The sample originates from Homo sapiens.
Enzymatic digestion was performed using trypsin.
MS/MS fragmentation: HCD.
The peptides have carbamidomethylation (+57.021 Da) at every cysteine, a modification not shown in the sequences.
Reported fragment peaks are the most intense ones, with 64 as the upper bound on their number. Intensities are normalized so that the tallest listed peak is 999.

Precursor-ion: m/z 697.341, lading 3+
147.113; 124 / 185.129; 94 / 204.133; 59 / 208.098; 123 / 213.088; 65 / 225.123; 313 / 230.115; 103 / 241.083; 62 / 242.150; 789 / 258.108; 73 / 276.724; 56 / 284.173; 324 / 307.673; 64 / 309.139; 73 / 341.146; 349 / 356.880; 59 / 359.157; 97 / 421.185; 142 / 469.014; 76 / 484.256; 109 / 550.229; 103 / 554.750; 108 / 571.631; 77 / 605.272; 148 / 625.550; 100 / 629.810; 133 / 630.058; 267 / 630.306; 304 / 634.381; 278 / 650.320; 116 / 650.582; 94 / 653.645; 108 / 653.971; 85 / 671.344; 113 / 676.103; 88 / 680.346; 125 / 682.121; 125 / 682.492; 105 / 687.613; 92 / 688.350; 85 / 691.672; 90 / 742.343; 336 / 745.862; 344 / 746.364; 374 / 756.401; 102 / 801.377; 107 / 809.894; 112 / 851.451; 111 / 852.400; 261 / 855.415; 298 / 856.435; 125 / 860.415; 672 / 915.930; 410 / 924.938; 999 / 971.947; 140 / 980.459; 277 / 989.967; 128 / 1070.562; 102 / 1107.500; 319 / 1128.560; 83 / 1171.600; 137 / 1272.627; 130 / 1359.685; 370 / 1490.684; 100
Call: LQETQMSTTSKLEEAEHK
Match probability: 99%
Formula: C86H144N24O34S
Matched intensity: 64%
Bonds covered: 14 of 17
Taxon: Homo sapiens
Neutral mass: 2089.001 Da
Order not shown by the fragments: L1-Q2, A15-E16
Peak annotations:
924.94 y16++
242.15 b2
860.42 y15++
915.93 y16-H2O++
746.36 y13++ M+1
1359.69 y12
341.15 internal-QET-H2O
745.86 y13++
742.34 y6
284.17 y2
1107.50 b10
225.12 b2-NH3
855.42 y7
980.46 y17-NH3++
1171.60 y10
1272.63 y11
680.35 y12++
147.11 y1
671.34 y12-H2O++
809.89 y14++
484.26 y4
801.38 y14-NH3++
230.12 internal-TQ
1070.56 y9
359.16 internal-QET
691.67 parent-NH3+++
258.11 internal-QE